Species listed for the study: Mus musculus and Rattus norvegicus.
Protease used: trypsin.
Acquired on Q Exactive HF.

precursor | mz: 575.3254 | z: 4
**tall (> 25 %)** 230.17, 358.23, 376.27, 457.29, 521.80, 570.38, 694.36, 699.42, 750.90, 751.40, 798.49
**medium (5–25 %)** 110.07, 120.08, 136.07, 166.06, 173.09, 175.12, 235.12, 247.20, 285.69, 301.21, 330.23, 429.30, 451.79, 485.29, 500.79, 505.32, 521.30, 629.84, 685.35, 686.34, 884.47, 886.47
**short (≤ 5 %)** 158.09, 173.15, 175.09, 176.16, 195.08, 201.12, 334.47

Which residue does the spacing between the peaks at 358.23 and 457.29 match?
The spacing comes out at 99.06. That corresponds to valine (V), residue mass 99.07.

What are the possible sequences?
(+229.16)-QVIEVLETDPHFREK(+229.16)
ID confidence: confident, 99%

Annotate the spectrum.
110.07  imm. H
120.08  imm. F
230.17  tag ion
235.12  int PH
330.23  a1
358.23  b1
376.27  y1
429.30  a2
457.29  b2
505.32  y2
521.80  y6^2
570.38  b3
629.84  y8^2
685.35  y9-H2O^2
694.36  y9^2
699.42  b4
750.90  y10^2
751.40  y10^2 isotope
798.49  b5

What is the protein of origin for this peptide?
Nucleobindin-2 (Nucb2, P81117, Mus musculus), residues 60 to 74 (not unique: other genes encoding it, 1).

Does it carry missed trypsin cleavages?
1, namely after R13.

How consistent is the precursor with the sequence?
A theoretical m/z of 575.3269 puts the error at -2.6 ppm.

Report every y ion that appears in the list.
y1, y2, y6, y8, y9 and y10.